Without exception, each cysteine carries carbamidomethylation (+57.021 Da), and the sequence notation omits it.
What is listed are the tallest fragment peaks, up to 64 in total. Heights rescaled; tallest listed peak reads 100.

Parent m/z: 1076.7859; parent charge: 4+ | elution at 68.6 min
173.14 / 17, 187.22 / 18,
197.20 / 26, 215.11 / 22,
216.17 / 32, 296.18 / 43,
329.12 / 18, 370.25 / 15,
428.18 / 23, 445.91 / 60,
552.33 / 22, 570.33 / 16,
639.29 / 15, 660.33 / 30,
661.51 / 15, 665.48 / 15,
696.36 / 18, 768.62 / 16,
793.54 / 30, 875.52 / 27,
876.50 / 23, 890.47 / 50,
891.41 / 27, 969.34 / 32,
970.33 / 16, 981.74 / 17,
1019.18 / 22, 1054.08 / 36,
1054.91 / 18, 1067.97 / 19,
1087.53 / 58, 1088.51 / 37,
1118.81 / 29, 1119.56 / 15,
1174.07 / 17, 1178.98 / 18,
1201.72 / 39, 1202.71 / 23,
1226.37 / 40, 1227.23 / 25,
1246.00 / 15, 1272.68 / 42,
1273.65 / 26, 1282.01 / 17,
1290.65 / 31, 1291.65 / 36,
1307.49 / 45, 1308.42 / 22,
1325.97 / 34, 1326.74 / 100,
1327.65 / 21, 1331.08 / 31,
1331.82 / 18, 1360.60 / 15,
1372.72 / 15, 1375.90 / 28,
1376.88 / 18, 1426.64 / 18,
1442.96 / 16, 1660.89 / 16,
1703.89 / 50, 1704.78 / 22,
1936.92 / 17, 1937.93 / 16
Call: LTVAGGAISKPLTDQTVAESQEAVFECEVANPDSKGEWLR isolated at M+1
Confidence: low, 50%
Competing matches: LTVAGGAISKPLTDQTVAESQ[Deamidated]EAVFECEVANPDSKGEWLR (very low, 15%); LTVAGGAISKPLTDQTVAESQEAVFECEVAN[Deamidated]PDSKGEWLR (very low, 10%); LTVAGGAISKPLTDQ[Deamidated]TVAESQEAVFECEVANPDSKGEWLR (very low, 5%); anything else (very low, 20%)
Precursor neutral mass: 4303.114 Da (M+1 peak)
Peak labels, taking the likeliest candidate:
187.22 → a2
197.20 → b2-H2O
215.11 → b2
296.18 → b3-H2O
552.33 → b7-H2O
570.33 → b7
660.33 → y5
661.51 → y5 13C
665.48 → b8-H2O
875.52 → y7
969.34 → y16²⁺
1054.08 → y18²⁺
1087.53 → y9
1088.51 → y9 13C
1118.81 → y19²⁺
1178.98 → y31³⁺
1201.72 → y10
1202.71 → y10 13C
1226.37 → y21²⁺
1272.68 → y11
1273.65 → y11 13C
1290.65 → y22²⁺
1325.97 → y23²⁺
1331.08 → y37³⁺
1375.90 → y24²⁺
1426.64 → y25²⁺
1660.89 → y14
1936.92 → y16
1937.93 → y16 13C

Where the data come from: The sample derives from Homo sapiens. Experimental condition: material: skeletal muscle biopsy; clinical group: healthy (no neuromuscular disorder); extract: whole tissue protein lysate, tryptic digest. The peptides result from digestion with trypsin. Acquisition: HCD on Orbitrap Fusion Lumos. MS2 resolution: low (0.5 m/z tolerance).